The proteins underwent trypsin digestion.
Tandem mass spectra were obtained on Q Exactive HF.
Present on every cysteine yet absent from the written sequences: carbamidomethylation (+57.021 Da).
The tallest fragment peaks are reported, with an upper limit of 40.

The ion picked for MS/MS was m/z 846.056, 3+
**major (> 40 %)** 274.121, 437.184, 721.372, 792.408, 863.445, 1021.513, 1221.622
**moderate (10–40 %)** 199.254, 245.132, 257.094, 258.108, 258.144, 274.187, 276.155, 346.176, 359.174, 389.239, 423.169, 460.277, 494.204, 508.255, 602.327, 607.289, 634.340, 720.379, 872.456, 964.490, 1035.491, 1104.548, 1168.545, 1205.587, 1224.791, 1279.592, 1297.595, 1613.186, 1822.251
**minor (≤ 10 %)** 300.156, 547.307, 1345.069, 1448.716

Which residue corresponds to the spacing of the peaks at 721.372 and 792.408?
The two peaks differ by 71.036; this matches alanine (A), residue mass 71.037.

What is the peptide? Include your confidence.
1. LCYVALDFEQEM[Oxidation]GTAASSSALEK	99%

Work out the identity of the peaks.
mz,ion
258.108,EQ internal
258.144,y2-H2O
274.121,b2
276.155,y2
300.156,ALD internal
389.239,y3
423.169,CYV internal
437.184,b3
460.277,y4
494.204,CYVA internal
547.307,y5
607.289,b5
634.340,y6
720.379,b6
721.372,y7
792.408,y8
863.445,y9
964.490,y10
1021.513,y11
1104.548,y12-CH4SO
1168.545,y12
1279.592,y13-H2O
1297.595,y13